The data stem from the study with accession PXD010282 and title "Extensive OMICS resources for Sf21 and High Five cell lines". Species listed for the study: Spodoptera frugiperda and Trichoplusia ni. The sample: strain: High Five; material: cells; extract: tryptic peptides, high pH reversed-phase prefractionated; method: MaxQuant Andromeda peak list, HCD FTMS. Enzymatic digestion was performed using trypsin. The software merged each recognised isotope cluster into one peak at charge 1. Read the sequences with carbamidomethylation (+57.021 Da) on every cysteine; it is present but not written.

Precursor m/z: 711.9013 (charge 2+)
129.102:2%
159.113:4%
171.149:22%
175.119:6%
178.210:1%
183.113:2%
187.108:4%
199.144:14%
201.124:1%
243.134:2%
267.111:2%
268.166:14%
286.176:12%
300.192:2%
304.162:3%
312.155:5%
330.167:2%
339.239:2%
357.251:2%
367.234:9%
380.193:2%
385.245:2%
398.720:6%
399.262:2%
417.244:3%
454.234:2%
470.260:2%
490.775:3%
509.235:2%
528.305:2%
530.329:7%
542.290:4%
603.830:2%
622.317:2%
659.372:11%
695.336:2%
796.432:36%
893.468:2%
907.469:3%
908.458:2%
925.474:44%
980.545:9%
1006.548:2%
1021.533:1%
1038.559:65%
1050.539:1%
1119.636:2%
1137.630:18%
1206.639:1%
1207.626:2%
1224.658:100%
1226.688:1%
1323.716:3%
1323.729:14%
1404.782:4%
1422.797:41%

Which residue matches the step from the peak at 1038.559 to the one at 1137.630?
For a gap of 99.071, the match is valine (V), with residue mass 99.068.

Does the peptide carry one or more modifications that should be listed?
The answer is no.

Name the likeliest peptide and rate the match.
{"VVSVLEHELIER": "99%"}

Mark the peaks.
ion	m/z
int. VS-CO	159.113
a(2)	171.149
y(1)	175.119
int. VS	187.108
b(2)	199.144
int. LE	243.134
int. EH	267.111
b(3)-H2O	268.166
b(3)	286.176
int. SVL	300.192
y(2)	304.162
a(4)	357.251
b(4)-H2O	367.234
int. LEH	380.193
b(4)	385.245
y(6)²⁺	398.720
int. VSVL	399.262
y(3)	417.244
y(7)-H2O²⁺	454.234
int. LEHE	509.235
y(4)	530.329
y(10)-H2O²⁺	603.830
y(5)	659.372
y(6)	796.432
b(8)	893.468
y(7)-H2O	907.469
y(7)	925.474
b(9)	1006.548
y(8)-NH3	1021.533
y(8)	1038.559
b(10)	1119.636
y(9)	1137.630
y(10)-H2O	1206.639
y(10)-NH3	1207.626
y(10)	1224.658
y(11)	1323.729
prec	1422.797

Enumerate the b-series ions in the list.
b2, b3, b4, b8, b9 and b10.